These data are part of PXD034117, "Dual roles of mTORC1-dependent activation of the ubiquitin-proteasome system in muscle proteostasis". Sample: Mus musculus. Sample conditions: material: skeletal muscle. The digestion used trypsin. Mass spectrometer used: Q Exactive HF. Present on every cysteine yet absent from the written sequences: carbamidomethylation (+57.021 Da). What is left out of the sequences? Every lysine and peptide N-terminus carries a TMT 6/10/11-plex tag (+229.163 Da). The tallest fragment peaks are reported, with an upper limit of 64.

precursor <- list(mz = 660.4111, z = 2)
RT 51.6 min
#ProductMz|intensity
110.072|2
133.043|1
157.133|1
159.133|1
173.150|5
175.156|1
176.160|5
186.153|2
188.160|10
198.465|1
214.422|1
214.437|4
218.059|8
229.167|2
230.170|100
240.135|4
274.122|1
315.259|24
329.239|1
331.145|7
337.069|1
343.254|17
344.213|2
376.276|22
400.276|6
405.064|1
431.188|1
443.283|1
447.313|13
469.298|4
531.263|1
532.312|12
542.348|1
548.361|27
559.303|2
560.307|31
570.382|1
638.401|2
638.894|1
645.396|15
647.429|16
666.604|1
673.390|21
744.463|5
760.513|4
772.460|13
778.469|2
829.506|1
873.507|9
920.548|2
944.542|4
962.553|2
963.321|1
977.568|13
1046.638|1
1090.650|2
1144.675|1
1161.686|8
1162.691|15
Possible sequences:
#1 IGCIVTAK - near certain, 99%
Modifications: only the fixed ones; Chemical formula: C53[13C]8H108N12[15N]2O15S; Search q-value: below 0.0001; Protein: Aminoacyl tRNA synthase complex-interacting multifunctional protein 1 (Aimp1, P31230); Location: 157-164
Ion assignments: cleaved tag at 230.170 | b3 at 560.307 | y3 at 548.361 | a1 at 315.259 | y1 at 376.276 | b4 at 673.390 | b1 at 343.254 | y4 at 647.429 | a4 at 645.396 | b5 at 772.460 | y7 at 977.568 | y2 at 447.313 | a3 at 532.312 | b6 at 873.507 | int GC at 218.059 | int GCI at 331.145 | b2 at 400.276 | a5 at 744.463 | b7 at 944.542 | y5 at 760.513 | y6 at 920.548 | int CI at 274.122 | imm C(cam) at 133.043